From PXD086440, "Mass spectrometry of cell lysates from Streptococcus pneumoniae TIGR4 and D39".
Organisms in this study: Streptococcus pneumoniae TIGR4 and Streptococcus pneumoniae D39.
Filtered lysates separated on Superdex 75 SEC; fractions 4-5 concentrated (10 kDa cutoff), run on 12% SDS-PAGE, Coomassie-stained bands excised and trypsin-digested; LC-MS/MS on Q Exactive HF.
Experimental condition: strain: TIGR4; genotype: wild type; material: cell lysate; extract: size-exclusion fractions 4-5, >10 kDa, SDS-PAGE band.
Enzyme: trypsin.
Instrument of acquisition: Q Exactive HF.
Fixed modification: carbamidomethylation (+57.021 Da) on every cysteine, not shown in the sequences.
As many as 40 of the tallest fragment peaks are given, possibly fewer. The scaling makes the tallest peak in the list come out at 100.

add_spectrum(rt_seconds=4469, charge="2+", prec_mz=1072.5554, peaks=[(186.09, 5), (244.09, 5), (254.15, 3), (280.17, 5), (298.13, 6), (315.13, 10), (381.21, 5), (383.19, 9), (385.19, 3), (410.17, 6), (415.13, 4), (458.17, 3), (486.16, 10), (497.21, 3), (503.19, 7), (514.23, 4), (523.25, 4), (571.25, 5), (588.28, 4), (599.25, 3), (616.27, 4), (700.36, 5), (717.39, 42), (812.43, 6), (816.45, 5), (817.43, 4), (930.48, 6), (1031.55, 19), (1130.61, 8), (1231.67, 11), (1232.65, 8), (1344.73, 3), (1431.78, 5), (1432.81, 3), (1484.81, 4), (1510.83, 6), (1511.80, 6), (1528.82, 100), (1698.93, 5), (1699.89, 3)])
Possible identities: {"ANEMGIPSLTVTNVPGSTLSR": 0.99}
Modified residues: none
Chemical formula: C90H154N26O32S
Calculated mass: 2143.0943 Da
Precursor error: +0.9 ppm
Bond coverage: 13 of 20
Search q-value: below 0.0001
Protein: Glutamine--fructose-6-phosphate aminotransferase [isomerizing] (glmS, Q97SQ9)
Residues: 360-380
Order not fixed by the main ion series: A1-N2, P15-R21
Peak annotations: 186.09 b2, 244.09 NE internal, 254.15 VPG internal, 315.13 b3, 486.16 b5-NH3, 503.19 b5, 588.28 a6, 599.25 b6-NH3, 616.27 b6, 700.36 y7-NH3, 717.39 y7, 816.45 y8, 930.48 y9, 1031.55 y10, 1130.61 y11, 1231.67 y12, 1344.73 y13, 1431.78 y14, 1510.83 y15-H2O, 1511.80 y15-NH3, 1528.82 y15, 1698.93 y17